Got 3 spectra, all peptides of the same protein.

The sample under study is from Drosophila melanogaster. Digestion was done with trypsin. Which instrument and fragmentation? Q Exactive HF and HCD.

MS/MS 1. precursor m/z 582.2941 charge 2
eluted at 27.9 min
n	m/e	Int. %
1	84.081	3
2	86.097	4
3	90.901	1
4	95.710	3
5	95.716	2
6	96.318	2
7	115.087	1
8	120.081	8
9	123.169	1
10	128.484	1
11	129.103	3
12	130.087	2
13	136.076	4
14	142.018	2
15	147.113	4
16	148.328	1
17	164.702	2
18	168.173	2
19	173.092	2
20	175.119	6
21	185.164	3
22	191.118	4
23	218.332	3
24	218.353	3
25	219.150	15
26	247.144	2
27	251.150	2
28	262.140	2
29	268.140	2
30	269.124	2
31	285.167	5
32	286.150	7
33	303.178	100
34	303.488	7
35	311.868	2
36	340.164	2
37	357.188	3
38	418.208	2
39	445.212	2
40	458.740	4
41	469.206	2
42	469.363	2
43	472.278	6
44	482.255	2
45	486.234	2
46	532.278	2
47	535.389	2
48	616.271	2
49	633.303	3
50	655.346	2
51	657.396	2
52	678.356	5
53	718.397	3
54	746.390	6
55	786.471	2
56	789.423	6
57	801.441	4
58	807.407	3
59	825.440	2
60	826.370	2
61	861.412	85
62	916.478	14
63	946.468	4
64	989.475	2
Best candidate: AEREFIDQR
Certainty: firm
Identified fragments: 175.119 [y(1) +R] | 303.178 [y(2) +Q] | 418.208 [y(3) +D] | 678.356 [y(5) +FI] | 807.407 [y(6) +E] | 482.255 [y(7)^2 +R] | 357.188 [b(3) +AER] | 486.234 [b(4) +E] | 633.303 [b(5) +F] | 746.390 [b(6) +I] | 861.412 [b(7) +D] | 989.475 [b(8) +Q] | 285.167 [y(2)-18] | 286.150 [y(2)-17] | 946.468 [y(7)-17] | 340.164 [b(3)-17] | 469.206 [b(4)-17] | 616.271 [b(5)-17] | 173.092 [a(2)] | 86.097 [L/I immonium] | 120.081 [F immonium]

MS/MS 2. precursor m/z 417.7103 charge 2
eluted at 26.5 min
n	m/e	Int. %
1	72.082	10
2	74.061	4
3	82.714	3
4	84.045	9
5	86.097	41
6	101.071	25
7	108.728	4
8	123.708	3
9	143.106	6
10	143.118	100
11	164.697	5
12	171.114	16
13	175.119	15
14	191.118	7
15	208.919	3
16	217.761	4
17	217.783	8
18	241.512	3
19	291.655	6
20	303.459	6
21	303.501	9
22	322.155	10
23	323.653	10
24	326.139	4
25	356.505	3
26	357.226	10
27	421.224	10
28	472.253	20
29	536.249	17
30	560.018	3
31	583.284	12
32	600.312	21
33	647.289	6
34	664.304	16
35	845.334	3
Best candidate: GLQDVM(+15.99)R
Certainty: firm
Identified fragments: 175.119 [y(1) +R] | 322.155 [y(2) +M(+15.99)] | 421.224 [y(3) +V] | 536.249 [y(4) +D] | 664.304 [y(5) +Q] | 171.114 [b(2) +GL] | 357.226 [y(3)-64] | 472.253 [y(4)-64] | 600.312 [y(5)-64] | 647.289 [y(5)-17] | 323.653 [y(5)-18^2] | 143.118 [a(2)] | 72.082 [V immonium] | 84.045 [Q-17 immonium] | 86.097 [L/I immonium] | 101.071 [Q immonium]

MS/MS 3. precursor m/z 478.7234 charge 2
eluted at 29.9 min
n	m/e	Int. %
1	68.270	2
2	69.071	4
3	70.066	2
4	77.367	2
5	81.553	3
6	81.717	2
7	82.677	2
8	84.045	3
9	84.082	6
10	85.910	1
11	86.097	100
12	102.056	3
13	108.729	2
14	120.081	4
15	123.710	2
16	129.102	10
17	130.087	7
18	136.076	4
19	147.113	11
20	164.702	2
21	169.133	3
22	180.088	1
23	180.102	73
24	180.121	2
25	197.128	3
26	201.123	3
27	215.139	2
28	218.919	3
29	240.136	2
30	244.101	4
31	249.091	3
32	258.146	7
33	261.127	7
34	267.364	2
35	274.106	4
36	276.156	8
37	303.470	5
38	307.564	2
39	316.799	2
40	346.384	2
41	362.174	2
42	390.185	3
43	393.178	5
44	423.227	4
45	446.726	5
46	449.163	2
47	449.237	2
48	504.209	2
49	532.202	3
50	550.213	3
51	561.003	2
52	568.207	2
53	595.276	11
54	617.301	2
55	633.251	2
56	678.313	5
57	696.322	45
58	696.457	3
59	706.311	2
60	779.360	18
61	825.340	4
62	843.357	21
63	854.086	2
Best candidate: IM(+15.99)TDGFEK
Certainty: firm
Identified fragments: 147.113 [y(1) +K] | 276.156 [y(2) +E] | 423.227 [y(3) +F] | 595.276 [y(5) +DG] | 696.322 [y(6) +T] | 843.357 [y(7) +M(+15.99)] | 261.127 [b(2) +IM(+15.99)] | 362.174 [b(3) +T] | 129.102 [y(1)-18] | 130.087 [y(1)-17] | 258.146 [y(2)-18] | 678.313 [y(6)-18] | 779.360 [y(7)-64] | 825.340 [y(7)-18] | 197.128 [b(2)-64] | 446.726 [p-64^2] | 249.091 [int. M(+15.99)T] | 274.106 [int. TDG] | 84.045 [E-18 immonium] | 84.082 [K-17 immonium] | 86.097 [L/I immonium] | 102.056 [E immonium] | 120.081 [F immonium]

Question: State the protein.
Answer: Chaperonin containing TCP1 subunit 6 (CCT6, Q9VXQ5).

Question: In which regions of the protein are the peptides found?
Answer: GLQDVMR (29-35), IMTDGFEK (118-125), AEREFIDQR (264-272).

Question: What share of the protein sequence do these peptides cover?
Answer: Coverage by residue: 24 of 533 (5%).